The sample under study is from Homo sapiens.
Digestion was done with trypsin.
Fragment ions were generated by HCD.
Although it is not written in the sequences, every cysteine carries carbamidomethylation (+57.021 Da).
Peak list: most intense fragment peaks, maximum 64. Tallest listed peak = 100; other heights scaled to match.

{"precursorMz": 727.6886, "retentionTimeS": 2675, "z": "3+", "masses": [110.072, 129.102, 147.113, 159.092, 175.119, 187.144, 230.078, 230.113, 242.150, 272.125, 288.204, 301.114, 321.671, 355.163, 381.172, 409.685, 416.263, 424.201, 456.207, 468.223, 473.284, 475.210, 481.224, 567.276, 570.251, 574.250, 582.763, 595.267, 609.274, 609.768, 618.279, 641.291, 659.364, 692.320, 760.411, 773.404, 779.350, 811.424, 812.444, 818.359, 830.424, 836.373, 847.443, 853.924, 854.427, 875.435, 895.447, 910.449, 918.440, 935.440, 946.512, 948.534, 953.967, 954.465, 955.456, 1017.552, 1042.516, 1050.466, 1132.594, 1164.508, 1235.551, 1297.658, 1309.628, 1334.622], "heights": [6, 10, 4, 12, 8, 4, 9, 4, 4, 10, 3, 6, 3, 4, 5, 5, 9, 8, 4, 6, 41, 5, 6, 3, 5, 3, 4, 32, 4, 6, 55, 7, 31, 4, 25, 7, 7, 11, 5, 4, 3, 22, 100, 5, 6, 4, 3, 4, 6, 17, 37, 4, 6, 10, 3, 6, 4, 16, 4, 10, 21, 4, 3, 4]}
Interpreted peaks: 175.119 -> y1, 288.204 -> y2, 416.263 -> y4, 473.284 -> y5, 659.364 -> y6, 760.411 -> y7, 847.443 -> y8, 946.512 -> y9, 1017.552 -> y10, 424.201 -> b3, 481.224 -> b4, 595.267 -> b5, 692.320 -> b6, 779.350 -> b7, 836.373 -> b8, 935.440 -> b9, 468.223 -> b9++, 1050.466 -> b10, 1164.508 -> b11, 582.763 -> b11++, 1235.551 -> b12, 618.279 -> b12++, 1334.622 -> b13, 321.671 -> y6-NH3++, 830.424 -> y8-NH3, 381.172 -> b7-H2O++, 818.359 -> b8-H2O, 409.685 -> b8-H2O++, 574.250 -> b11-NH3++, 609.274 -> b12-H2O++, 609.768 -> b12-NH3++, 567.276 -> a5, 230.078 -> DN internal, 242.150 -> GAL internal, 272.125 -> GVD internal, 301.114 -> DNA internal, 456.207 -> PSGVD internal, 570.251 -> PSGVDN internal, 110.072 -> imm H, 159.092 -> imm W
Suggested sequence: (ac)-MIHGNPSGVDNAVSTWGGALR (confidence 99%)
Modified residues: acetylation on the N-terminus
Formula: C93H145N29O30S
Precursor error: +0.3 ppm
Bonds covered: 17 of 20
Measured neutral mass: 2180.044 Da
Residues whose order the peaks leave open: M1-H3, G18-A19